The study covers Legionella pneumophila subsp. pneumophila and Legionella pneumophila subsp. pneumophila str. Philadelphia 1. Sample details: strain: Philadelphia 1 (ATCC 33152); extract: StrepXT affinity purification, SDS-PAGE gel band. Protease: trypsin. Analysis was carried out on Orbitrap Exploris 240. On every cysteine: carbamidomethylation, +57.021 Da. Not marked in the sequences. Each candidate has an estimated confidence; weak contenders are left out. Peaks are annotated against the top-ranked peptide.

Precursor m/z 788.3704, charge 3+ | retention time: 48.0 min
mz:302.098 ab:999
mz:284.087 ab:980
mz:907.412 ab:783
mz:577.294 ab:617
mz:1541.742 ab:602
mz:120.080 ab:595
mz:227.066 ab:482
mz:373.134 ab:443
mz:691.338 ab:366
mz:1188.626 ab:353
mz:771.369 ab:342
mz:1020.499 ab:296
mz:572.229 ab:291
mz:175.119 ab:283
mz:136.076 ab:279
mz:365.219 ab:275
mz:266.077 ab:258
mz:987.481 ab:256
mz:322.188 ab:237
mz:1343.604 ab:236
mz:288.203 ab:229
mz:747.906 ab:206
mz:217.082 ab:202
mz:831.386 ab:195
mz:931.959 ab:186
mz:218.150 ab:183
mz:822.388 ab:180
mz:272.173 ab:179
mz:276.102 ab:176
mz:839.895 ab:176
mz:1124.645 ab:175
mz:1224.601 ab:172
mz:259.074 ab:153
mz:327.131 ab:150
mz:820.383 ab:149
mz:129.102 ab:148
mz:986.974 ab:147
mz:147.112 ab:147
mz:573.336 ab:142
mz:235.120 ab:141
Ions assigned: immonium F (120.080), y1-H2O (129.102), immonium Y (136.076), y1 (147.112), a2 (217.082), y2 (218.150), b2-H2O (227.066), int. HP (235.120), b3-H2O (284.087), b3 (302.098), int. AIH (322.188), int. NPD (327.131), y3 (365.219), b4 (373.134), b6 (572.229), y5 (577.294), y6 (691.338), y14(2+) (771.369), y7 (820.383), y15-NH3(2+) (831.386), y15(2+) (839.895), y8 (907.412), y17(2+) (931.959), y18-H2O(2+) (986.974), y18-NH3(2+) (987.481), y9 (1020.499), y11 (1224.601), b13 (1343.604), y14 (1541.742)
Peptide matches:
* [Formyl]-ESGAQAIHPGYGFLSENPDFAK - 85%
Modifications: formylation on the N-terminus
Chemical formula: C106H151N27O35
Calculated monoisotopic mass: 2362.0866 Da
Mass error: +1.2 ppm
Share of listed intensity explained: 81%
Bond coverage: 15 of 21
Organism: Legionella pneumophila
Observed mass: 2362.089 Da